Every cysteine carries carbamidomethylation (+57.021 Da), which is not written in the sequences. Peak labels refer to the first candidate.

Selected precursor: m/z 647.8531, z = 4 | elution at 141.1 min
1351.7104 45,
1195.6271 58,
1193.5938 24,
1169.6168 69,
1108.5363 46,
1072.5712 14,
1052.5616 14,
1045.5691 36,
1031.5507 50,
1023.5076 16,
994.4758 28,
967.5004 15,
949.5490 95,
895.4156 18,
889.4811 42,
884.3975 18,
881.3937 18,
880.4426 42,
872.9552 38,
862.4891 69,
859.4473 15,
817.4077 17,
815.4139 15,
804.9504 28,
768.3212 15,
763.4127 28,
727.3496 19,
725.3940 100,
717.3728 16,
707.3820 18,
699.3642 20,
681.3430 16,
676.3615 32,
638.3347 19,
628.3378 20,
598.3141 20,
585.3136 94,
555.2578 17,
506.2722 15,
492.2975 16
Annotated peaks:
mz,ion
628.3378,y6
725.3940,y7
1195.6271,y11
598.3141,y11^2
1351.7104,y13
676.3615,y13^2
699.3642,b7
707.3820,y7-18
717.3728,y14-17^2
880.4426,y18-17^2
Shortlist:
* GEVTAQLLPAGTVGVYAVHPGSVHTK [60%]
* another sequence or form [40%]
Measured neutral mass: 2587.383 Da

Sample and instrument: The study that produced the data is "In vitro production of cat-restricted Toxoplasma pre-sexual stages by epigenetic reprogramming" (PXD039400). Organisms in this study: Homo sapiens and Toxoplasma gondii RH. The digesting enzyme was trypsin. Instrument of acquisition: Q Exactive HF.